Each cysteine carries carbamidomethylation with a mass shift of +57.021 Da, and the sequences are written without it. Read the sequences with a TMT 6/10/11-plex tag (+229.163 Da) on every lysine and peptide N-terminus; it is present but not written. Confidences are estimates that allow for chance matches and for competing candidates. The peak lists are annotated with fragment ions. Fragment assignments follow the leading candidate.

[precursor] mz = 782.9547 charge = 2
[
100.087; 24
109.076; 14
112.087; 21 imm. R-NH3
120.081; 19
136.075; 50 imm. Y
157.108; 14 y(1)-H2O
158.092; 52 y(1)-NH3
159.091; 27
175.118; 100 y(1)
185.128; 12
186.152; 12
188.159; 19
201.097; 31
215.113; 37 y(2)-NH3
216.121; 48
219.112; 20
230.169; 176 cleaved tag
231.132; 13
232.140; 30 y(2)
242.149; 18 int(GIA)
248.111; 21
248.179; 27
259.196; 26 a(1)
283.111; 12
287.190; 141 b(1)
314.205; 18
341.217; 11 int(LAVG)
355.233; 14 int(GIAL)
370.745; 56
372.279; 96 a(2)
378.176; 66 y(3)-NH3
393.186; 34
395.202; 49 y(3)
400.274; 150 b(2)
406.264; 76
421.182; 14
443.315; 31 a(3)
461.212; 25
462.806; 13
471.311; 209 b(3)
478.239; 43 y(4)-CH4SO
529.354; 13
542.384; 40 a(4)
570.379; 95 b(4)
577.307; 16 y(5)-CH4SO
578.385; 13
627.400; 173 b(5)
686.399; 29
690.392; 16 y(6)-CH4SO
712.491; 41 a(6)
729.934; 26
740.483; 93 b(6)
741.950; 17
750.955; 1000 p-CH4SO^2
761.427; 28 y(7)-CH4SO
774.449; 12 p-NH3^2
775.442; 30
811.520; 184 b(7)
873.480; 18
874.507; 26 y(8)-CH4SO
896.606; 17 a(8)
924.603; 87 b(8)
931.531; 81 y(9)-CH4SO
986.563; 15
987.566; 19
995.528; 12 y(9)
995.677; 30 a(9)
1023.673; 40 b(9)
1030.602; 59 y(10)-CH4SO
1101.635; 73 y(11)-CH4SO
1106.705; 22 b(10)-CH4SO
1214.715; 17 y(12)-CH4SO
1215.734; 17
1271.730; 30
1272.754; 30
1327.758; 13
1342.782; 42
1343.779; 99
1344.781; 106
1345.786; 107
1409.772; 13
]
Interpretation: GLAVGIALVM(+15.99)YGR
Est. probability: 99%
Other candidates: n/a
Calculated monoisotopic mass: 1563.9010 Da; Explained intensity: 75%; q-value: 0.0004; Protein match: 26S proteasome non-ATPase regulatory subunit 1 (Psmd1, Q3TXS7); Position in protein: 547-559; Precursor neutral mass: 1563.895 Da; Residues whose order the peaks leave open: none

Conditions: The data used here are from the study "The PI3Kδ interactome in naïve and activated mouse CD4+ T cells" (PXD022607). The sample is from Mus musculus. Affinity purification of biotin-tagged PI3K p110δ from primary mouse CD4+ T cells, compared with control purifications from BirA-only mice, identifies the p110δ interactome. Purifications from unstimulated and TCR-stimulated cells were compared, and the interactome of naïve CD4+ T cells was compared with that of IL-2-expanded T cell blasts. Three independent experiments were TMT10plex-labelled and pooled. Recorded for this sample: material: CD4+ T cell blasts; extract: streptavidin affinity purification; mixed: p110δ-AviTag vs control pull-down, unstimulated vs TCR-stimulated. The digestion used trypsin. The instrument was Q Exactive Plus, and the fragmentation method was HCD.